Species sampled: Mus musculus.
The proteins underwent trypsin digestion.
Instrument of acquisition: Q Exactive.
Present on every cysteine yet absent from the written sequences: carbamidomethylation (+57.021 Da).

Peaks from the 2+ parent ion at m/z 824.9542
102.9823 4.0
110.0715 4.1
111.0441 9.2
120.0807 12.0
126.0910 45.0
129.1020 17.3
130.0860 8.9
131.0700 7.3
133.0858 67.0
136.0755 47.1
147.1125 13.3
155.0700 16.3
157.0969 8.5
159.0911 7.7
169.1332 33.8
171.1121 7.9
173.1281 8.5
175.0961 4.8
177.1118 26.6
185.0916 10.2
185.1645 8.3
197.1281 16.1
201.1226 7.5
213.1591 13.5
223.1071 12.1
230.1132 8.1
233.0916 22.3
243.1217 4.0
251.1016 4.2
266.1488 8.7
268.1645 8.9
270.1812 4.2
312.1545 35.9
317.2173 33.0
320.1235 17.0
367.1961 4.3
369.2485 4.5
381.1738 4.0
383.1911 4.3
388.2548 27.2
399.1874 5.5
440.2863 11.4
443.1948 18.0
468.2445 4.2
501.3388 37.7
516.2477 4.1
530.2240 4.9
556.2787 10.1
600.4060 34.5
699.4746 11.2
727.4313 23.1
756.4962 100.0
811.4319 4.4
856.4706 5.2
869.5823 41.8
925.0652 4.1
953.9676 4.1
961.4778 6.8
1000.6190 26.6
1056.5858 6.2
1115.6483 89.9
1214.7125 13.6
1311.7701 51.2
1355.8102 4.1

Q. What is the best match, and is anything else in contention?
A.
- YSSPVDMLGVVLAK[+42.0106]K 99%

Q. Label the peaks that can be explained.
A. immonium K(ac)-NH3 = 126.09, y1-H2O = 129.10, y1-NH3 = 130.09, immonium Y = 136.08, y1 = 147.11, int. GV = 157.10, int. PV-CO = 169.13, int. LG = 171.11, int. SP = 185.09, int. VL-CO = 185.16, int. PV = 197.13, int. VL = 213.16, a2 = 223.11, b2-H2O = 233.09, b2 = 251.10, int. LGV = 270.18, int. PVD = 312.15, y2 = 317.22, b3-H2O = 320.12, int. LGVV = 369.25, y3 = 388.25, int. SPVD = 399.19, int. PVDM = 443.19, y4 = 501.34, b5-H2O = 516.25, int. PVDML = 556.28, y5 = 600.41, y6 = 699.47, y7 = 756.50, y8 = 869.58, y9 = 1000.62, y10 = 1115.65, y11 = 1214.71, y12 = 1311.77

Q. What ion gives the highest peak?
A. The ion y7 accounts for m/z 756.4962: the last 7 residues (GVVLAKK), charge 1+.

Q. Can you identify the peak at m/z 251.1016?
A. The signal at m/z 251.1016 is annotated b2: the first 2 residues (YS), charge 1+.

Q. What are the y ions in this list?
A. y1, y2, y3, y4, y5, y6, y7, y8, y9, y10, y11 and y12.

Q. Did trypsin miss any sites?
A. No.